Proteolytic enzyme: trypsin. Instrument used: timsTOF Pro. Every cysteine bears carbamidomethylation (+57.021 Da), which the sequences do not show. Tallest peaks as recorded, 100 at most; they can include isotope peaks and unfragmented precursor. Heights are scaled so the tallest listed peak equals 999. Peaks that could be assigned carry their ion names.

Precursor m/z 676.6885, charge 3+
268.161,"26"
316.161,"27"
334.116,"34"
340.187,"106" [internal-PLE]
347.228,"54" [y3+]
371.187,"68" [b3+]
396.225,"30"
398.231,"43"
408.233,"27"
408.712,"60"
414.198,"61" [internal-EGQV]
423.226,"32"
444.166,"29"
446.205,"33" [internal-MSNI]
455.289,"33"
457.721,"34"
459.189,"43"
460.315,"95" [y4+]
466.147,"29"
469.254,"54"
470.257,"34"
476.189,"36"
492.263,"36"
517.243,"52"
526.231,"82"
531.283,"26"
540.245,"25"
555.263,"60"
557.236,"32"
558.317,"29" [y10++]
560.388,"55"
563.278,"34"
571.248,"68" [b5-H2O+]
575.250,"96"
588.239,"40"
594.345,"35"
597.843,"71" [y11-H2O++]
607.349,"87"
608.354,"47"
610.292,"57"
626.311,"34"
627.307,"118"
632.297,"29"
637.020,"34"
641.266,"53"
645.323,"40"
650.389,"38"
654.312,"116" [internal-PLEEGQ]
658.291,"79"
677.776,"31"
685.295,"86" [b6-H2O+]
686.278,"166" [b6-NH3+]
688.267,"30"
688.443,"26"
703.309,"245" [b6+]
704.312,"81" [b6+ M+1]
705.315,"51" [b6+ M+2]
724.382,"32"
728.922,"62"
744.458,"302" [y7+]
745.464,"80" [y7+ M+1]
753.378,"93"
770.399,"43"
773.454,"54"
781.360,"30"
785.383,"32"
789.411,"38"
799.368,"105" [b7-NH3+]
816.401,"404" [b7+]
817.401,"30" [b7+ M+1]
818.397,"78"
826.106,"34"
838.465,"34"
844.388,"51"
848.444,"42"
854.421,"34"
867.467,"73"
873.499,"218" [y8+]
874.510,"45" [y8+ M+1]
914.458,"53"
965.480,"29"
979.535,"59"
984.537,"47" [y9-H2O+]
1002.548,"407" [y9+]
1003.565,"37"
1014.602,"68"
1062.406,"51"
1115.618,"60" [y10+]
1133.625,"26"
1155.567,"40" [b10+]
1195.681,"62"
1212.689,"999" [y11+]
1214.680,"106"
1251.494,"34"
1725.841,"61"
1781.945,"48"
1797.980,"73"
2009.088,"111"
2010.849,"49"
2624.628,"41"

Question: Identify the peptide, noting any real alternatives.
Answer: IQEMSNIPLEEGQVIISK
Estimated probability: 0.90